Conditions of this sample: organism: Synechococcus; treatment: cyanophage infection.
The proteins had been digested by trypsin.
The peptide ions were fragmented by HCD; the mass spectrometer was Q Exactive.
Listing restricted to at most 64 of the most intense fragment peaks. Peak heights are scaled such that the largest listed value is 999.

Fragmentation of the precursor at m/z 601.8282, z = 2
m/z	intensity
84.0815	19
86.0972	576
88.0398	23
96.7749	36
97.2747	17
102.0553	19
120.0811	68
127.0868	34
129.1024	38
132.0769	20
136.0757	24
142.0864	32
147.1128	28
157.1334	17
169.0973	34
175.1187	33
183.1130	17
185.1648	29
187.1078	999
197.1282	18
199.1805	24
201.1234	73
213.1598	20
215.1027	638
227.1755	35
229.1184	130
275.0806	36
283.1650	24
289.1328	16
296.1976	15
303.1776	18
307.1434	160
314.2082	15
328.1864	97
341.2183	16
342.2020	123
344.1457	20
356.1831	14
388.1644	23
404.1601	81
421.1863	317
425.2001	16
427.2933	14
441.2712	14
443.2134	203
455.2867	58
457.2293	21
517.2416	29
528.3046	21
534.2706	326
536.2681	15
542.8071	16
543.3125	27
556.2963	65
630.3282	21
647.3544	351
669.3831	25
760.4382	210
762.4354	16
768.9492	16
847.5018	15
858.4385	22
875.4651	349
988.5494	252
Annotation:
147.1128  y1
307.1434  y2
421.1863  y3
534.2706  y4
647.3544  y5
760.4382  y6
875.4651  y7
988.5494  y8
215.1027  b2
328.1864  b3
443.2134  b4
556.2963  b5
669.3831  b6
129.1024  y1-H2O
289.1328  y2-H2O
404.1601  y3-NH3
517.2416  y4-NH3
630.3282  y5-NH3
858.4385  y7-NH3
425.2001  b4-H2O
88.0398  a1
187.1078  a2
528.3046  a5
185.1648  int. VL-CO
199.1805  int. IL-CO
201.1234  int. LD-CO
213.1598  int. VL
227.1755  int. IL
229.1184  int. LD
275.0806  int. NC[Carbamidomethyl]
341.2183  int. LLN
342.2020  int. LDI
388.1644  int. LNC[Carbamidomethyl]
441.2712  int. VLDI
455.2867  int. LDIL
84.0815  imm(K-NH3)
86.0972  imm(L/I)
Potential peptides:
* DVLDILLNC[Carbamidomethyl]K	0.99
Modifications: carbamidomethylation on C9
Molecular formula: C52H91N13O17S
Theoretical neutral mass: 1201.6377 Da
Explained intensity: 90%
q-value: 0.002
Neutral mass: 1201.642 Da
Termini: one end was not made by the enzyme
Order not shown by the fragments: D1-V2